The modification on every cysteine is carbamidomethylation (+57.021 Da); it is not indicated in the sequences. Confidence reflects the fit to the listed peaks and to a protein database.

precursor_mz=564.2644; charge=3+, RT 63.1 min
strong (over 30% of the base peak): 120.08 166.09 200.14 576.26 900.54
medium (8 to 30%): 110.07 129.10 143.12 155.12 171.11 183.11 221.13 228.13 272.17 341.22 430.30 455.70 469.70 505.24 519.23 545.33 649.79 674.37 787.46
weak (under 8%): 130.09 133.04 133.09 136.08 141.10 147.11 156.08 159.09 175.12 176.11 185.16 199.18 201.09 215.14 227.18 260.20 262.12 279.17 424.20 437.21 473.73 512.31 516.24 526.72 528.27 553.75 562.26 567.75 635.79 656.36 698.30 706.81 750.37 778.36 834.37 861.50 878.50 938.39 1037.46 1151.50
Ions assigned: y1 = 166.09, y2 = 279.17, b2 = 171.11, b4 = 437.21, b7 = 778.36, b8 = 938.39, b8 2+ = 469.70, b9 = 1037.46, b9 2+ = 519.23, b10 = 1151.50, b10 2+ = 576.26, b11 2+ = 649.79, b12 2+ = 706.81, b10-NH3 2+ = 567.75, b12-NH3 2+ = 698.30, a2 = 143.12, a7 = 750.37, Imm-H = 110.07, Imm-F = 120.08, Imm-C(cam) = 133.04
Call: VAEHFGHCVNFNIF, 99%
Mods: only the fixed ones
Formula: C78H107N21O20S
Calculated monoisotopic mass: 1689.7722 Da
Error: -0.5 ppm
Measured neutral mass: 1689.771 Da

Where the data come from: Proteins were digested with trypsin. The instrument in this experiment was Orbitrap Exploris 480; ions were fragmented by HCD.